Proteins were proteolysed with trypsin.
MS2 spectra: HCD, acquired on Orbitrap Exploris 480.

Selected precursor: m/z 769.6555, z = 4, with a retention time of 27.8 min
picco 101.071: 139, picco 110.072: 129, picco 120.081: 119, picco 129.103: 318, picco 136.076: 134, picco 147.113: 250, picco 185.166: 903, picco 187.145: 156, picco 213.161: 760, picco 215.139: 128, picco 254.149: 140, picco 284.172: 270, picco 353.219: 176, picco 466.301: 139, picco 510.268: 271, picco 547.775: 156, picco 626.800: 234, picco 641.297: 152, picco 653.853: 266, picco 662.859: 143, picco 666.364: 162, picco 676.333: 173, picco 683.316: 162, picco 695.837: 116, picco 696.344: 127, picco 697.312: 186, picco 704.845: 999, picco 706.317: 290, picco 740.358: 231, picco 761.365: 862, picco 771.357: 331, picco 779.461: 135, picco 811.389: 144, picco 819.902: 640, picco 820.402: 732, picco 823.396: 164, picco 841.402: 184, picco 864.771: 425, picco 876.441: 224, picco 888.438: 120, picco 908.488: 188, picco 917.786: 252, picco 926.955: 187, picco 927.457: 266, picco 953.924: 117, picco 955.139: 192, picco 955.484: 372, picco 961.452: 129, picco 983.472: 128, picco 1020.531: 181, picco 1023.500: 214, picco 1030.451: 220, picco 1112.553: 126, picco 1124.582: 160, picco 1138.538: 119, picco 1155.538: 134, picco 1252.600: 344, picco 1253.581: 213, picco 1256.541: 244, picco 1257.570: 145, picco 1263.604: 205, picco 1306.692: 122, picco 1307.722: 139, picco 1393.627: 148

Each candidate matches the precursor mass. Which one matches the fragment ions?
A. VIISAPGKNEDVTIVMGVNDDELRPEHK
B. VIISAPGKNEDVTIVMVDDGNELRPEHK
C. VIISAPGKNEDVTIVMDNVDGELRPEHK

A. Per candidate, the matched b and y ions number 21 for A, 17 for B and 17 for C.

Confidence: confident
Marked peaks:
mz,ion
704.845,y12++
185.166,a2+
761.365,y13-H2O++
213.161,b2+
820.402,y14++ M+1
819.902,y14++
864.771,y23+++
1252.600,y10+
129.103,y1-H2O+
510.268,y4+
284.172,y2+
653.853,b13-H2O++
927.457,y16++ M+1
147.113,y1+
626.800,y10++
876.441,y15++
955.139,y26+++
908.488,y7+
926.955,y16++
676.333,y11++
666.364,y5+
1124.582,b11+
187.145,TI-CO internal
811.389,y14-NH3++
662.859,b13++
466.301,b5-H2O+
779.461,y6+
1155.538,y20++
110.072,imm. H
215.139,TI internal
696.344,y12-NH3++
1306.692,b13-H2O+
888.438,y24+++
1138.538,y9+
695.837,y12-H2O++